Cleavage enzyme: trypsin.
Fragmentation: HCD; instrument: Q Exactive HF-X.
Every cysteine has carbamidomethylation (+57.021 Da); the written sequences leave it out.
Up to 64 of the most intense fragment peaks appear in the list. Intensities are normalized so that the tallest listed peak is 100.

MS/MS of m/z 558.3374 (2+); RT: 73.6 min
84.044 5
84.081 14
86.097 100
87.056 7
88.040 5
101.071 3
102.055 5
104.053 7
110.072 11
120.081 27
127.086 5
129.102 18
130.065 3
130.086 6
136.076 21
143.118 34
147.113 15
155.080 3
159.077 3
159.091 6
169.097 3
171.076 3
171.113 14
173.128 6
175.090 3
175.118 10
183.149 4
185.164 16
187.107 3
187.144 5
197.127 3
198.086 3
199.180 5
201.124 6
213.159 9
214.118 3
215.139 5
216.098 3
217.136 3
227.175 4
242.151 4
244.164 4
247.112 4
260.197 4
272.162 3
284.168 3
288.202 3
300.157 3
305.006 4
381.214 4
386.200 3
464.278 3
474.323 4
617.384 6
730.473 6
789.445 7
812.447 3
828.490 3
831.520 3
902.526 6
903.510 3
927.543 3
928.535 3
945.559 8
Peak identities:
- 147.113: y(1)
- 260.197: y(2)
- 474.323: y(4)
- 617.384: y(5)
- 730.473: y(6)
- 831.520: y(7)
- 945.559: y(8)
- 171.113: b(2)
- 386.200: b(4)
- 129.102: y(1)-18
- 130.086: y(1)-17
- 927.543: y(8)-18
- 928.535: y(8)-17
- 464.278: y(8)-18(2+)
- 143.118: a(2)
- 187.144: internal-TI-28
- 197.127: internal-TI-18
- 198.086: internal-NT-18
- 199.180: internal-LI-28
- 214.118: internal-VN
- 215.139: internal-TI
- 216.098: internal-NT
- 227.175: internal-LI
- 84.081: immonium K-17
- 86.097: immonium L/I
- 87.056: immonium N
Top candidate: AVNTIE(+14.02)TLIK [high]
Modified residues: methylation on E6
Chemical formula: C50H90N12O16
Explained intensity: 56%
Cleavages seen: 7 of 9
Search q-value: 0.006
Precursor neutral mass: 1114.660 Da